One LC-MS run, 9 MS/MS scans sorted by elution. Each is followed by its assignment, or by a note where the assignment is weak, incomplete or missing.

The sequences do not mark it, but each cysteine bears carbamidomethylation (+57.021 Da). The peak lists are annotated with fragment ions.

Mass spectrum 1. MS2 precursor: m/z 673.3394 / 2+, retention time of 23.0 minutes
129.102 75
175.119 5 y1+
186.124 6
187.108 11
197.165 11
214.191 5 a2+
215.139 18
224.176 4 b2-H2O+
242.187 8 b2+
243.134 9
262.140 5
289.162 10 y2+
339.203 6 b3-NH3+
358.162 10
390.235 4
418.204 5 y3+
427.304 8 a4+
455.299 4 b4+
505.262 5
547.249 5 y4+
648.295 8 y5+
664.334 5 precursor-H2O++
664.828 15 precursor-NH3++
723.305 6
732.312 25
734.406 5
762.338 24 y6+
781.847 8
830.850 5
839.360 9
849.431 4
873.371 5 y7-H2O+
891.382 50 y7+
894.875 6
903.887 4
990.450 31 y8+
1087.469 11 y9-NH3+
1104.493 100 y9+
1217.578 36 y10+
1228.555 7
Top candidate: KINVENTEENR (confidence 99%)

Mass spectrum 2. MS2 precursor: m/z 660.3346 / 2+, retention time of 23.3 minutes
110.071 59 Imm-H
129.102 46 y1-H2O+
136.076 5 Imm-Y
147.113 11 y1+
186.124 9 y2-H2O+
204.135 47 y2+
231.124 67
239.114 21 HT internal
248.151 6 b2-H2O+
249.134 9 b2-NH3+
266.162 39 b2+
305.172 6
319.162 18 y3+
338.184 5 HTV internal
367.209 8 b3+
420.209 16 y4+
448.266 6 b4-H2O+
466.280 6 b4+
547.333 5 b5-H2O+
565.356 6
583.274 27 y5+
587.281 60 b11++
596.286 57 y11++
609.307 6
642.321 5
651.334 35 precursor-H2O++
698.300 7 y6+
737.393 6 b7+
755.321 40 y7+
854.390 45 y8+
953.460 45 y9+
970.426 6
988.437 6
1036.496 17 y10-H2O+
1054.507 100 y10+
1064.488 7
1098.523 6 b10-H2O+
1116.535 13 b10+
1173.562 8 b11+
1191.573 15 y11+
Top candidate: KHTVVGDYTDGK (confidence 99%)

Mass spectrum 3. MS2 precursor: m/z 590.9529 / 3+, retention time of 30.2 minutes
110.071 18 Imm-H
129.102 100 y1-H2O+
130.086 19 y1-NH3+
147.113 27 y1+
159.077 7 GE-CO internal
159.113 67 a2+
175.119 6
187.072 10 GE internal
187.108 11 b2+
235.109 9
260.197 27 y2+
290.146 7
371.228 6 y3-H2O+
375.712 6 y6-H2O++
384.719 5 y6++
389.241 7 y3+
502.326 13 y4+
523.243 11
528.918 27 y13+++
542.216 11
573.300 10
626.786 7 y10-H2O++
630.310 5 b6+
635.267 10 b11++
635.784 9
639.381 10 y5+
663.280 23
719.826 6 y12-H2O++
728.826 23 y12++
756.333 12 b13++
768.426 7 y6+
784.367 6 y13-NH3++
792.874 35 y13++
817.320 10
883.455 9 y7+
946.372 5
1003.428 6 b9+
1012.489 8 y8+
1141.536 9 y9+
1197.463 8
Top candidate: SVKGEEEEDEHLELK (confidence 99%)

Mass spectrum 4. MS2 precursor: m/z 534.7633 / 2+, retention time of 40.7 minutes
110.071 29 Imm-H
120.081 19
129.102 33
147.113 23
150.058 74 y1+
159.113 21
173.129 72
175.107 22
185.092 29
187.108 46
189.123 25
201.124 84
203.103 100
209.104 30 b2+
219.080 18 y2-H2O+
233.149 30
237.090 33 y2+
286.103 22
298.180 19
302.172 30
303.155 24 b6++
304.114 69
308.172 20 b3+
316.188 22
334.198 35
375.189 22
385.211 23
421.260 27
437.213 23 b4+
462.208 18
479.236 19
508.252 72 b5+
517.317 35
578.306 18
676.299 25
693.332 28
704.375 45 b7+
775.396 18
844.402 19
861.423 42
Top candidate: AHVEAPVAGSM (confidence 99%)

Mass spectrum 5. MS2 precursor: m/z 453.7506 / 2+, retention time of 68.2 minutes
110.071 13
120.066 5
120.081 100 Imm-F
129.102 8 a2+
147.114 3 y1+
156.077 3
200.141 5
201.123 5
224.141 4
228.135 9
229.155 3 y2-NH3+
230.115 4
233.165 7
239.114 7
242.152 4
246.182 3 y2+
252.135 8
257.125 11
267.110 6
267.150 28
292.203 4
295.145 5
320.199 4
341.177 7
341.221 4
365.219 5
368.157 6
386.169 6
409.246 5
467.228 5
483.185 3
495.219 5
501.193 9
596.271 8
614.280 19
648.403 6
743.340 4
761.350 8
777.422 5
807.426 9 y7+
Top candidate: VGDFLEVK (confidence 45%)

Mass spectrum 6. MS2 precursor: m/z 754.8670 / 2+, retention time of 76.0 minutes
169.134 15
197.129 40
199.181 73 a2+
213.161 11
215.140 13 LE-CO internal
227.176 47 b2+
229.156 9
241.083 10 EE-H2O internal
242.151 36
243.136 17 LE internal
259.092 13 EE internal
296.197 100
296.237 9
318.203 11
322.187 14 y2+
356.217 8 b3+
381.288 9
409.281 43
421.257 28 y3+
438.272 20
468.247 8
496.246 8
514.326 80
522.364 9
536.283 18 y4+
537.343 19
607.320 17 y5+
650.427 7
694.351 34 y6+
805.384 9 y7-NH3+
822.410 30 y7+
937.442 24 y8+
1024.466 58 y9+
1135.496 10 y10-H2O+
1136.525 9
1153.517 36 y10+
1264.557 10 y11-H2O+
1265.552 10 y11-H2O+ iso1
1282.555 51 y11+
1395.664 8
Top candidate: LLEESDQSADVFR (confidence 99%)

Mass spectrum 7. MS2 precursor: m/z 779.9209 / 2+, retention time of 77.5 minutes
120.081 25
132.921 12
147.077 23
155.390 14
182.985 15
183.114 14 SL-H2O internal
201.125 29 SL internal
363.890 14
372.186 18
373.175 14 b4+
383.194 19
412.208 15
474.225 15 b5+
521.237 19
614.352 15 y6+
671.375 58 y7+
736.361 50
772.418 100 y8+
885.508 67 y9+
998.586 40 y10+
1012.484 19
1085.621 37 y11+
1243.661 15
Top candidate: VDTGTSLITGPAAEVK (confidence 90%)

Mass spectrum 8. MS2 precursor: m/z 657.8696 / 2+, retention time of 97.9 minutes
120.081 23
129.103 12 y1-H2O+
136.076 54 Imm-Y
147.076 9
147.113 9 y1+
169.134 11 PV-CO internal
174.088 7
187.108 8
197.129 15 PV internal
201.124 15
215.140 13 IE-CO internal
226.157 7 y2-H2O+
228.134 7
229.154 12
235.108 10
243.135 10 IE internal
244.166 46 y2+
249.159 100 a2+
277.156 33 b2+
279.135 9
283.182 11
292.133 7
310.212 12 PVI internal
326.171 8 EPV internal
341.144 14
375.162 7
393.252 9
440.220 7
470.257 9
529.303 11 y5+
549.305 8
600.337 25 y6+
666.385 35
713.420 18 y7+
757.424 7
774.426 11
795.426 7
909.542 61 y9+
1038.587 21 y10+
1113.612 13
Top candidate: YIEPVIAGLDPK (confidence 99%)

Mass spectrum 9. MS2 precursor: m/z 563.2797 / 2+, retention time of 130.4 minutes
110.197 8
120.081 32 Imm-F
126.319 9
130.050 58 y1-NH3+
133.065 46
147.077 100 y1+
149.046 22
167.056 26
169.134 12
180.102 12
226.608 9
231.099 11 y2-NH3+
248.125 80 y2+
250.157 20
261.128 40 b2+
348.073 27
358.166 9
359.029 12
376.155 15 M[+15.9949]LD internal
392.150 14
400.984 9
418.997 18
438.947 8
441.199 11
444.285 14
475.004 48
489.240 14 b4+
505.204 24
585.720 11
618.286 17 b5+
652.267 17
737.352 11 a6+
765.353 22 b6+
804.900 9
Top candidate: IM[+15.9949]LDEFITQ (confidence 99%)

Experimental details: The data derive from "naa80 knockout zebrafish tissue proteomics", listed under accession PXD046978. Taxon: Danio rerio. Sample conditions: material: gut; genotype: wild type. Proteins were proteolysed with trypsin. Fragmentation was carried out by HCD, with Orbitrap Exploris 480 as the instrument.